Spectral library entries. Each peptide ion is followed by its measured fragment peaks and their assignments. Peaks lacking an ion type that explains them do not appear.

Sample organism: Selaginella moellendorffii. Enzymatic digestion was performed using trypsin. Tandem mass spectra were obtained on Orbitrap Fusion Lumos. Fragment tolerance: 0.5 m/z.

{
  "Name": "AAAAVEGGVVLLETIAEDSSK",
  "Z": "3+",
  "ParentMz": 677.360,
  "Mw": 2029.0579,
  "peakList": [[636.49,100.0,"y6"],[733.79,61.6,"b16²⁺"],[565.36,42.6,"y5"],[689.29,38.0,"b15-H2O²⁺"],[637.48,35.3,"y6 iso1"],[641.69,34.5,"b14²⁺"],[938.69,25.4,"b11"],[850.67,23.7,"y8"],[526.47,19.9,"b12²⁺"],[384.32,19.1,"b5"],[749.57,17.8,"y7"],[873.57,17.3,"y17²⁺"],[944.96,17.3,"y19²⁺"],[825.64,17.2,"b10"],[824.06,16.3,"y16²⁺"],[726.62,15.2,"b9"],[1263.85,14.5,"b14-H2O"],[939.71,14.1,"b11 iso1"],[513.51,13.9,"b6"],[979.69,12.3,"y9"],[851.58,11.6,"y8 iso1"],[826.77,11.4,"b10 iso1"],[470.18,11.2,"b11²⁺"],[436.29,10.7,"y4"],[1264.87,9.4,"b14-H2O iso1"],[591.14,7.7,"b13²⁺"],[285.14,7.5,"b4"],[1180.92,7.2,"b13"],[570.51,6.6,"b7"]]
}
Match probability: 0.99